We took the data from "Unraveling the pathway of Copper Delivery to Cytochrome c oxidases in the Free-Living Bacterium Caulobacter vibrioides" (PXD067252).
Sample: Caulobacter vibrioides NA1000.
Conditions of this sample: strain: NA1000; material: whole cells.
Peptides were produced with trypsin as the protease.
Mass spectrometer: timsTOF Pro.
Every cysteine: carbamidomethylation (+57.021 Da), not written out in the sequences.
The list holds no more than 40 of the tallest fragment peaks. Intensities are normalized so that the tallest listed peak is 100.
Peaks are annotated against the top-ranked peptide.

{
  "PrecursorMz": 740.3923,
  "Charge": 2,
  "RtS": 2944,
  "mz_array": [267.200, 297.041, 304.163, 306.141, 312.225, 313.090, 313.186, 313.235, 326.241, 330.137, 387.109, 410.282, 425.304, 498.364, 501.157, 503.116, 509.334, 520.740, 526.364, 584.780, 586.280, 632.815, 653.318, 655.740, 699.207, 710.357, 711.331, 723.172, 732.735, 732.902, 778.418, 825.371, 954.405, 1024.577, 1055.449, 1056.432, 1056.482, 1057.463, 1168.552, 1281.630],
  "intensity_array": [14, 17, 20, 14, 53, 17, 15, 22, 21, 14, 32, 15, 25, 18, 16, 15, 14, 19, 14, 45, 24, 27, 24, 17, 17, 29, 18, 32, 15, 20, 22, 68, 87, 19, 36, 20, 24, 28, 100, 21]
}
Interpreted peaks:
1168.552  y10
954.405  y8
825.371  y7
312.225  b3
584.780  y10^2
1055.449  y9
710.357  y6
632.815  y11-17^2
425.304  b4
653.318  y5
326.241  internal VIL
1281.630  y11
304.163  y2
498.364  a5
526.364  b5
Call: VVILTEDGSYVER, confident
PTMs: none
Chemical formula: C65H106N16O23
Bond coverage: 8 of 12
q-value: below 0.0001
Source protein: Elongation factor P (efp, B8H1A0)
Protein positions: 173-185
Observed mass: 1478.770 Da
Order not fixed by the main ion series: S9-V11, E12-R13